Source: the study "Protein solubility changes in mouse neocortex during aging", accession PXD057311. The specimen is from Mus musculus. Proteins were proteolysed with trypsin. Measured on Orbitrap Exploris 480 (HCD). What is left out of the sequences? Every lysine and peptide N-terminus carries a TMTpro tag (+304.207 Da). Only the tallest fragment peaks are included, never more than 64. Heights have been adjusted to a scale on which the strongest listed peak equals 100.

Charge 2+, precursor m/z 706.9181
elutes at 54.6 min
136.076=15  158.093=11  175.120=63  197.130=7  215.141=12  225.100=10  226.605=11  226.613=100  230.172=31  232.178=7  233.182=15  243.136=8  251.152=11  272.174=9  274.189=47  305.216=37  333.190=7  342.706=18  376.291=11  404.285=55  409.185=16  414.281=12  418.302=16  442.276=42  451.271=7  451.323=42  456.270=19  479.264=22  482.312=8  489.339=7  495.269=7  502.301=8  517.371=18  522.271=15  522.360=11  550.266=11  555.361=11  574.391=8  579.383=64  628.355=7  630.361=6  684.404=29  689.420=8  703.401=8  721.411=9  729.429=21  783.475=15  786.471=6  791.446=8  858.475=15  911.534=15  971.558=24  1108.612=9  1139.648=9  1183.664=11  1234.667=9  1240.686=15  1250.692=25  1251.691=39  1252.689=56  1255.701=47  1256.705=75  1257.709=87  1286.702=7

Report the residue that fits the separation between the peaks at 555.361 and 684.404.
A difference of 129.043 is observed; it matches glutamate (E), residue mass 129.043.

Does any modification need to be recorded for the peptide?
Negative.

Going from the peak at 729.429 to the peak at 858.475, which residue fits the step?
The residue matching the gap of 129.046 is glutamate (E), residue mass 129.043.

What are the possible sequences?
1. HLEVQVEVR (99%)

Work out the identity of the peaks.
175.12 = y1 | 274.19 = y2 | 502.30 = y4 | 630.36 = y5 | 729.43 = y6 | 858.48 = y7 | 971.56 = y8 | 442.28 = b1 | 555.36 = b2 | 684.40 = b3 | 783.48 = b4 | 911.53 = b5 | 456.27 = b5^2 | 1139.65 = b7 | 158.09 = y1-NH3 | 414.28 = a1 | 305.22 = tag ion

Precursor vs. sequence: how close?
Calculation gives m/z 706.9127, hence an error of +7.7 ppm.

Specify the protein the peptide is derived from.
Band 4.1-like protein 2 (Epb41l2, O70318), residues 136 to 144.

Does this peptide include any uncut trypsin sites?
None.